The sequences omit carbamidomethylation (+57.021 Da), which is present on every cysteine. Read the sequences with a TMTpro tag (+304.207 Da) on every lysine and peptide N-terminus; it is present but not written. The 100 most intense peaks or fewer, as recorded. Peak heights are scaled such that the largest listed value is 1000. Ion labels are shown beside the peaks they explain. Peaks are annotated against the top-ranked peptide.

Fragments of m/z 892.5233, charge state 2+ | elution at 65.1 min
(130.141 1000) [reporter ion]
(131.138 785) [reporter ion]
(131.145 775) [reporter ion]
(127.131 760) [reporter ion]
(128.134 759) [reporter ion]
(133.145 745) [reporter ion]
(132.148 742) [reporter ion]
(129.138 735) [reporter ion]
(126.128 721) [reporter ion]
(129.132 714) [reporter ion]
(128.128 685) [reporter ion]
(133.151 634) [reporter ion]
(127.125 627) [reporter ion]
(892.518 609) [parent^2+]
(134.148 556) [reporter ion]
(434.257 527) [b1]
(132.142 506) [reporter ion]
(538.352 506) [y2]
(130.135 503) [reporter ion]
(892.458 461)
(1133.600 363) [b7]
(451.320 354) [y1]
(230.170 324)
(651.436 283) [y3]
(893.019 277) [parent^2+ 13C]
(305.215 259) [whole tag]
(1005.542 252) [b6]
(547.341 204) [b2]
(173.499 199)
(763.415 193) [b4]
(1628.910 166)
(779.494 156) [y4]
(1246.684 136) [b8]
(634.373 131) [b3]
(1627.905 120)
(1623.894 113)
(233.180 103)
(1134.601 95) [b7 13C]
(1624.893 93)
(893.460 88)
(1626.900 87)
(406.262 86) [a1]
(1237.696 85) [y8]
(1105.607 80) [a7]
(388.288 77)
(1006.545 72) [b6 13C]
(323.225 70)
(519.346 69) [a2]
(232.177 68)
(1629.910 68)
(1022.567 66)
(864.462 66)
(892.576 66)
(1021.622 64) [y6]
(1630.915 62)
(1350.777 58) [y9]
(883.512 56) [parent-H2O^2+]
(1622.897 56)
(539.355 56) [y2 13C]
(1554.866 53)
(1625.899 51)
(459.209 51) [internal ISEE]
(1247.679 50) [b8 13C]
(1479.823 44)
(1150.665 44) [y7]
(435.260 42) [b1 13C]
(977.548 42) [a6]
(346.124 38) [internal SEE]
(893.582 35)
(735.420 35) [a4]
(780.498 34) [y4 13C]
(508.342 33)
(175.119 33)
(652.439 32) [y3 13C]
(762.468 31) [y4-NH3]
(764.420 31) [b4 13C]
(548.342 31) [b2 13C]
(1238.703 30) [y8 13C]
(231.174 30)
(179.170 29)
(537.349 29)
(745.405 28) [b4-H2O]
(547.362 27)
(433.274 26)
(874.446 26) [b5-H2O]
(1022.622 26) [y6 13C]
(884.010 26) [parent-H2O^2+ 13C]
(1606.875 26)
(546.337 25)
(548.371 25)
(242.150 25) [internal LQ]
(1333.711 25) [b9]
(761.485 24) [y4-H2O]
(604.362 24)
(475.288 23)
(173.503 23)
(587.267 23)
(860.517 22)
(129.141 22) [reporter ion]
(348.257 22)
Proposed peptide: EISEELQISK
Conf.: fairly confident, 90%
PTMs: only the fixed ones
Formula: C66[13C]14H136N14[15N]4O26
Theoretical neutral mass: 1783.0224 Da
Share of listed intensity explained: 85%
Cleavages seen: 8 of 9
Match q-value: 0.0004
Protein match: RCG25289 (Epm2aip1, A6I3J2)
Protein positions: 394-403
Taxon: Rattus norvegicus
Precursor neutral mass: 1783.032 Da
Residues the ladder does not order: E5-L6

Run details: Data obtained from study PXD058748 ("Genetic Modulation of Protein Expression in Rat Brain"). The sample derives from Rattus norvegicus. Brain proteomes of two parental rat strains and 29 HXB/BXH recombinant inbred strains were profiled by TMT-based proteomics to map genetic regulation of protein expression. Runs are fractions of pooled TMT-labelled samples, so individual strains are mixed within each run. The sample: material: whole brain. The proteins had been digested by trypsin. MS2 spectra: HCD, acquired on Orbitrap Fusion.